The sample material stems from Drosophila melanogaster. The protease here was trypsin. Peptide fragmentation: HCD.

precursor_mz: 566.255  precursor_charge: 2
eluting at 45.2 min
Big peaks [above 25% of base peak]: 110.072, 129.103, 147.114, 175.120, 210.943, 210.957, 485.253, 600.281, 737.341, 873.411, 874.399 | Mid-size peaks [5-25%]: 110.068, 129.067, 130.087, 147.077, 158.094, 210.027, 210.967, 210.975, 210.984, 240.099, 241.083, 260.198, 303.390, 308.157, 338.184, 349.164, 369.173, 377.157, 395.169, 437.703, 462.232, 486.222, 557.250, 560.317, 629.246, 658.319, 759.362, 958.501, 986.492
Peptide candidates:
1. EQHHDFYR (99%)
PTMs: none
Chemical formula: C50H66N16O15
Bond coverage: 6 of 7
Protein: Heat shock protein 75 kDa, mitochondrial (Trap1, A1Z6L9)
Location: 297-304
Neutral mass: 1130.495 Da
Order not shown by the fragments: E1-Q2
Assigned peaks: [(110.072, "imm. H"), (158.094, "y1-NH3"), (175.120, "y1"), (240.099, "b2-H2O"), (241.083, "b2-NH3"), (338.184, "y2"), (369.173, "y5^2+"), (377.157, "b3-H2O"), (395.169, "b3"), (437.703, "y6^2+"), (485.253, "y3"), (557.250, "p-H2O^2+"), (600.281, "y4"), (629.246, "b5-H2O"), (737.341, "y5"), (874.399, "y6")]